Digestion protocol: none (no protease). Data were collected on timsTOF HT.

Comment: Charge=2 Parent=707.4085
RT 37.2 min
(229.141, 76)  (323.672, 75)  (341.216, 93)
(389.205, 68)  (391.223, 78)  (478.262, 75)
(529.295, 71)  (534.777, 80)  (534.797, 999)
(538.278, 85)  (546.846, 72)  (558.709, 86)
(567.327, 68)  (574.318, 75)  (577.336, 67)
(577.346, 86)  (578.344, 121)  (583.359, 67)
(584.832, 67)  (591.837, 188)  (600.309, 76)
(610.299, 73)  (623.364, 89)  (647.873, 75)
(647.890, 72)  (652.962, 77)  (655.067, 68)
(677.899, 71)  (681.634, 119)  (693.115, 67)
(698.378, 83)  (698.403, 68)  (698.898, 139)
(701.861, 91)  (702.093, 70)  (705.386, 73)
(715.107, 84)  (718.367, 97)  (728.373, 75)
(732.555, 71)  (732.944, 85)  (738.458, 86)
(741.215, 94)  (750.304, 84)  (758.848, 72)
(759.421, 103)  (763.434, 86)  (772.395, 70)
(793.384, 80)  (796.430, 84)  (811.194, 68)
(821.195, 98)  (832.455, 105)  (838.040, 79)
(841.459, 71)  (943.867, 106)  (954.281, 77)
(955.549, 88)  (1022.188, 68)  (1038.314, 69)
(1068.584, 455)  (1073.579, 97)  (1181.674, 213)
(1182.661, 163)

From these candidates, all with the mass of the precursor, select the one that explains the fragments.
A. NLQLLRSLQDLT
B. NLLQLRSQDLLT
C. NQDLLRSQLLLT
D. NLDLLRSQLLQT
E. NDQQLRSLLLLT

B: NLLQLRSQDLLT. For the b and y ions, the match counts are 4 for A, 8 for B, 4 for C, 1 for D and 4 for E.

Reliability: 99%
Assignments: [(341.22, "b3"), (534.80, "b9^2+"), (584.83, "y10-H2O^2+"), (647.87, "b11^2+"), (698.40, "p-H2O^2+"), (698.90, "p-NH3^2+"), (738.46, "b6"), (832.46, "y7"), (1068.58, "b9"), (1073.58, "y9"), (1181.67, "b10")]